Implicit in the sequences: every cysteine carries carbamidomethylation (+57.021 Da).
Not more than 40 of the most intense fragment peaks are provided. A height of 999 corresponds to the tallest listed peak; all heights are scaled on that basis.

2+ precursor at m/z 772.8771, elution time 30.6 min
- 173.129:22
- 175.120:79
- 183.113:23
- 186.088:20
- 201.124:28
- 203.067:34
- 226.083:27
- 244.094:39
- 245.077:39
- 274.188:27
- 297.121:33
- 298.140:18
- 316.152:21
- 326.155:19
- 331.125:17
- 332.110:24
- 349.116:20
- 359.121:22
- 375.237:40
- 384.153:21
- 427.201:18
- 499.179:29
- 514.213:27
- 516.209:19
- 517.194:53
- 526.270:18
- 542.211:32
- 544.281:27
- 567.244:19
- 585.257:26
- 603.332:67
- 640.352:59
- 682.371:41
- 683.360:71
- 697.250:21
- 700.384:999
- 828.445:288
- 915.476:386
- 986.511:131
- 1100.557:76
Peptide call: ISDQ[Deamidated]NASGAPPMTVR [strong, 95%]
Molecular formula: C63H105N19O24S; Precursor mass error: +6.2 ppm; Share of listed intensity explained: 87%; Bonds covered: 11 of 14; Taxon: Homo sapiens; Observed mass: 1543.740 Da
Explained peaks:
700.384 y6
915.476 y9
828.445 y8
986.511 y10
175.120 y1
1100.557 y11
683.360 y6-17
603.332 y5
682.371 y6-18
375.237 y3
244.094 int Q[Deamidated]N
245.077 int DQ[Deamidated]
203.067 int SD
542.211 b5-17
201.124 b2
274.188 y2
332.110 int SDQ[Deamidated]
183.113 b2-18
173.129 a2
359.121 int DQ[Deamidated]N
316.152 b3
186.088 int NA
326.155 int PPM
526.270 int PPMTV
298.140 b3-18
427.201 int PPMT

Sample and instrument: The sample under study is from Homo sapiens. Proteolytic enzyme: trypsin. Fragmented using HCD.